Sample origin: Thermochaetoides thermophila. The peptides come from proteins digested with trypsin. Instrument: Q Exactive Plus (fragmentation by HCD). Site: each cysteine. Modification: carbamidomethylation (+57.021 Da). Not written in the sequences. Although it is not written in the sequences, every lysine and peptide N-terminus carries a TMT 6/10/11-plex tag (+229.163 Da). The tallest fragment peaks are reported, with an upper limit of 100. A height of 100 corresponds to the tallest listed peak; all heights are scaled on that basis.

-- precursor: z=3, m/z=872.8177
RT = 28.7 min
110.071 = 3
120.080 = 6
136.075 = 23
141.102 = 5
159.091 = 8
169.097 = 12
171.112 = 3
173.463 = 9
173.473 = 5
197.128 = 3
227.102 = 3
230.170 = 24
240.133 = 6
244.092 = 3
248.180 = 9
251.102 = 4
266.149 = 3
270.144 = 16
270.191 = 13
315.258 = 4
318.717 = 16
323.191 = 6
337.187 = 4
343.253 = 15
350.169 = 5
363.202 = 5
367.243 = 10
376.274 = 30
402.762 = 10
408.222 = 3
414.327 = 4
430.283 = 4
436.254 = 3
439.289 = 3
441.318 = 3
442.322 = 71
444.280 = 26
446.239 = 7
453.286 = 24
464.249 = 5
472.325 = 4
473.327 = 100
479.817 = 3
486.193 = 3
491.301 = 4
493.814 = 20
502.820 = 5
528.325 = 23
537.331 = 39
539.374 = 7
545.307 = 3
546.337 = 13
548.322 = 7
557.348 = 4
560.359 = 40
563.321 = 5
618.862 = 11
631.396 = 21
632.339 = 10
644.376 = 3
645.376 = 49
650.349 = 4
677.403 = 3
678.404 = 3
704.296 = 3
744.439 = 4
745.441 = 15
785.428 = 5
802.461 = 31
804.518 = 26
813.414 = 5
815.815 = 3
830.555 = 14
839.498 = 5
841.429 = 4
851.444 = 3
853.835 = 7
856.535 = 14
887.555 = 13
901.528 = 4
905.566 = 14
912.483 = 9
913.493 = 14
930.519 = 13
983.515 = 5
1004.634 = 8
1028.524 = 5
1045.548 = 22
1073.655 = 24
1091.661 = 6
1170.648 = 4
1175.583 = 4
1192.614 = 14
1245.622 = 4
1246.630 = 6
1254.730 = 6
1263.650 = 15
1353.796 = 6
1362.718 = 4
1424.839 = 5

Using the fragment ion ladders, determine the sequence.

The neutral mass calculated from the precursor m/z 872.8177 and charge 3+ is 2615.431 Da.

Starting from water plus a proton (19.018), the y series reads from the C-terminus:
y1 376.274: +357.256 = K(+229.16)
y2 473.327: +97.053 = P
y3 560.359: +87.032 = S
y4 631.396: +71.037 = A
y5 745.441: +114.045 = N
y6 802.461: +57.020 = G
y7 930.519: +128.058 = Q
y8 1045.548: +115.029 = D
y9 1192.614: +147.066 = F
y10 1263.650: +71.036 = A
y11 1362.718: +99.068 = V
Difference between MH+ and the last y ion: 1253.72 = an unread stretch

For the b series, read from the N-terminus and start from a proton (1.007):
b1 343.253: +342.246 = L/I with the terminal +229.16
b2 442.322: +99.069 = V
b3 539.374: +97.052 = P
b? 804.518: +265.144 = an unread stretch
b? 905.566: +101.048 = T
b? 1004.634: +99.068 = V
b? 1091.661: +87.027 = S
b? 1254.730: +163.069 = Y
b? 1353.796: +99.066 = V
b? 1424.839: +71.043 = A

What the steps support is LVP[gap 265.144]TVSYVAFDQGNASPK; they leave the rest open. L is written for L/I.

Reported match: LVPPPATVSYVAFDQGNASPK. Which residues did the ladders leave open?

Gap 265.144 -> PPA (265.143)
Whole peptide: calculated 2615.436 Da, measured 2615.431.

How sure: 99%
Ion assignments:
120.080 → F immonium
136.075 → Y immonium
141.102 → internal PA-CO
169.097 → internal PA
171.112 → internal VA
197.128 → internal VP
230.170 → tag ion
244.092 → internal DQ
251.102 → internal SY
266.149 → internal PPA
270.144 → internal PAT
315.258 → a1+
343.253 → b1+
350.169 → internal VSY
363.202 → internal PPPA
376.274 → y1+
414.327 → a2+
442.322 → b2+
464.249 → internal PPPAT
473.327 → y2+
539.374 → b3+
560.359 → y3+
563.321 → internal PPPATV
631.396 → y4+
745.441 → y5+
785.428 → y6-NH3+
802.461 → y6+
804.518 → b6+
887.555 → b7-H2O+
905.566 → b7+
913.493 → y7-NH3+
930.519 → y7+
1004.634 → b8+
1028.524 → y8-NH3+
1045.548 → y8+
1073.655 → b9-H2O+
1091.661 → b9+
1175.583 → y9-NH3+
1192.614 → y9+
1246.630 → y10-NH3+
1254.730 → b10+
1263.650 → y10+
1353.796 → b11+
1362.718 → y11+
1424.839 → b12+